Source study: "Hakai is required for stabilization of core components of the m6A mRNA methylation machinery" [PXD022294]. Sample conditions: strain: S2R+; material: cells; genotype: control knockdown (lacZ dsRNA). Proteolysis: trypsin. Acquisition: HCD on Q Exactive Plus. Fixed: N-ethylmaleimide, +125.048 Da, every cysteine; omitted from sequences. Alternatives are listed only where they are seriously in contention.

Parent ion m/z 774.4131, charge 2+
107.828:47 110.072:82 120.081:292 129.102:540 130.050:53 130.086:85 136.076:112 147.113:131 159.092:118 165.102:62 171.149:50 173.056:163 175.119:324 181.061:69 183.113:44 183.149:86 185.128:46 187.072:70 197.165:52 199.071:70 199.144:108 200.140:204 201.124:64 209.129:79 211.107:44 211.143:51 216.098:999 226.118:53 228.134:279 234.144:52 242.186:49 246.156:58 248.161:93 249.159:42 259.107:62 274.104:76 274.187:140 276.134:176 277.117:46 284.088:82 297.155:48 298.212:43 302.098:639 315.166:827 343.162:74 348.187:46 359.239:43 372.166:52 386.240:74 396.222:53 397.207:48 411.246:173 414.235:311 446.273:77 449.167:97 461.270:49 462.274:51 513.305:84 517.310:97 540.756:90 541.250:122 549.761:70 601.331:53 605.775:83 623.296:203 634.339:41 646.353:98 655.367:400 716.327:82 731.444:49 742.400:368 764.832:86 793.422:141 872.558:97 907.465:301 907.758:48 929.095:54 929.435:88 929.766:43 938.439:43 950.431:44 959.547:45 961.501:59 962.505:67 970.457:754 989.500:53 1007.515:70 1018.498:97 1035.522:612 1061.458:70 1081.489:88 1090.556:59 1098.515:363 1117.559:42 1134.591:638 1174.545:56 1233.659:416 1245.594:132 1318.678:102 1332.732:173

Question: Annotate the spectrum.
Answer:
- y1 +R, 175.119
- y2 +A, 246.156
- y3 +L, 359.239
- y4 +S, 446.273
- y5 +A, 517.310
- y6 +E, 646.353
- y7 +F, 793.422
- y8 +N, 907.465
- y9 +Q, 1035.522
- y10 +V, 1134.591
- y11 +V, 1233.659
- y12 +V, 1332.732
- b2 +SQ, 216.098
- b3 +V, 315.166
- b4 +V, 414.235
- b5 +V, 513.305
- y9-NH3, 1018.498
- y10-NH3, 1117.559
- b2-NH3, 199.071
- b3-H2O, 297.155
- b4-H2O, 396.222
- a4, 386.240
- internal VVV, 298.212
- immonium F, 120.081

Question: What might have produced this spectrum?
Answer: SQVVVQNFEASLAR [very high]
Probable co-eluting peptide: DGEFQCSPFHVR (2+), giving b2 173.056, y2 274.187, b3 302.098, y3 411.246, b4 449.167, y5 655.367, y6 742.400, y7 970.457, y8 1098.515